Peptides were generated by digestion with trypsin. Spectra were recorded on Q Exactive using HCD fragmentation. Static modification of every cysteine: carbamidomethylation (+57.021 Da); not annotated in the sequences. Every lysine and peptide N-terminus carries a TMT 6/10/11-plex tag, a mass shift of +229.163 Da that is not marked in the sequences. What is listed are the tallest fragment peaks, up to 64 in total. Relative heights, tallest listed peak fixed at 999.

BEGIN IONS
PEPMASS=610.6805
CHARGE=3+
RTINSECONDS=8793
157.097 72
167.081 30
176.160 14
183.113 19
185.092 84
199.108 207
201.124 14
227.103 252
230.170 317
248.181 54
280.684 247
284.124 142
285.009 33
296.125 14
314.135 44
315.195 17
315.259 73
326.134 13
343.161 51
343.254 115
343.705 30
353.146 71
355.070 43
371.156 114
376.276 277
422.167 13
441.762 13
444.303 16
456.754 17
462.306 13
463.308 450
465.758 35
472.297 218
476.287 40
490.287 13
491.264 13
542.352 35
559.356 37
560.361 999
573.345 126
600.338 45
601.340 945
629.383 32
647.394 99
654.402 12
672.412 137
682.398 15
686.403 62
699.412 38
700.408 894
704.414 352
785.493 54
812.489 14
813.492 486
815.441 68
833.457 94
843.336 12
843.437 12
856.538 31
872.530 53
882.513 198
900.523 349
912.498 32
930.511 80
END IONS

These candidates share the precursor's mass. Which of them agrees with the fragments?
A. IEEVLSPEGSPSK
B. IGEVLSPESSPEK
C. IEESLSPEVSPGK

A fits best. b and y ions that find a matching peak: 15 for A, 2 for B and 4 for C.

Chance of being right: 99%
Assigned peaks: y3 = 560.361; b3 = 601.340; b4 = 700.408; b5 = 813.492; y2 = 463.308; y5 = 704.414; b6 = 900.523; cleaved tag = 230.170; y1 = 376.276; internal-PE = 227.103; y3 2+ = 280.684; b2 = 472.297; internal-PE-CO = 199.108; b6-H2O = 882.513; internal-PEG = 284.124; a4 = 672.412; a3 = 573.345; b1 = 343.254; internal-SPEG = 371.156; y4 = 647.394; y6 = 833.457; internal-SP = 185.092; y7 = 930.511; a1 = 315.259; internal-SP-CO = 157.097; y6-H2O = 815.441; y5-H2O = 686.403; a5 = 785.493; a6 = 872.530; internal-SPE = 314.135; y7 2+ = 465.758; y3-H2O = 542.352; y4-H2O = 629.383; y7-H2O = 912.498; internal-SP-H2O = 167.081; y5-H2O 2+ = 343.705; internal-LS-H2O = 183.113; y7-H2O 2+ = 456.754; y4-H2O 2+ = 315.195; a2 = 444.303; b4-H2O = 682.398; internal-SPE-H2O = 296.125; internal-LS = 201.124